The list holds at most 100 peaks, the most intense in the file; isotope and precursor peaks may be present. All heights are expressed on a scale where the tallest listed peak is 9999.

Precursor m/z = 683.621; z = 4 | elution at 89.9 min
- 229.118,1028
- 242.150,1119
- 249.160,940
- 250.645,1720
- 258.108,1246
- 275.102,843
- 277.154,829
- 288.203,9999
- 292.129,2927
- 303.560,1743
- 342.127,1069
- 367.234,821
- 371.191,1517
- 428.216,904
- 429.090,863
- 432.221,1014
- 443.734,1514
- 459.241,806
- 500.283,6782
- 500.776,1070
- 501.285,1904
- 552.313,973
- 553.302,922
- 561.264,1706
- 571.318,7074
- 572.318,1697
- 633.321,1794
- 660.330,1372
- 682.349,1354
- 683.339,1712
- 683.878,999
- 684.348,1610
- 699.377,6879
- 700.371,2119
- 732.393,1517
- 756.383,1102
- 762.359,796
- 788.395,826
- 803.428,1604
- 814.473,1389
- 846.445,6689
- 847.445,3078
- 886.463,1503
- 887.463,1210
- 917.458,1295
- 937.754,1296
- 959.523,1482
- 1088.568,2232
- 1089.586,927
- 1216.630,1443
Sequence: YQLDLVATLSQLGLQELFQAPDLR 0.99
Modifications: none
Chemical formula: C124H199N31O38
Bond coverage: 12 of 23
From protein: Alpha-2-antiplasmin (SERPINF2, P28800)
Taxon: Bos taurus
Peak labels: int LD (229.118) | int QL (242.150) | y4++ (250.645) | int QE (258.108) | b2-NH3+ (275.102) | y5-H2O++ (277.154) | y2+ (288.203) | b2+ (292.129) | int LQE (371.191) | int GLQE (428.216) | y4+ (500.283) | y4+ 13C (501.285) | y5+ (571.318) | y5+ 13C (572.318) | b5+ (633.321) | y6+ (699.377) | b6+ (732.393) | b7+ (803.428) | y7+ (846.445) | y7+ 13C (847.445) | b8-H2O+ (886.463) | b8-H2O+ 13C (887.463) | y8+ (959.523) | y9+ (1088.568) | y10+ (1216.630)

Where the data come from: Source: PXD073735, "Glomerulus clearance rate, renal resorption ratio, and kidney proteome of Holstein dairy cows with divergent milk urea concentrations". Biological source: Bos taurus. Experimental condition: strain: German Holstein; material: kidney cortex and medulla; medium: total mixed ration, 15% crude protein. The digesting enzyme was trypsin. These spectra were measured on Q Exactive HF.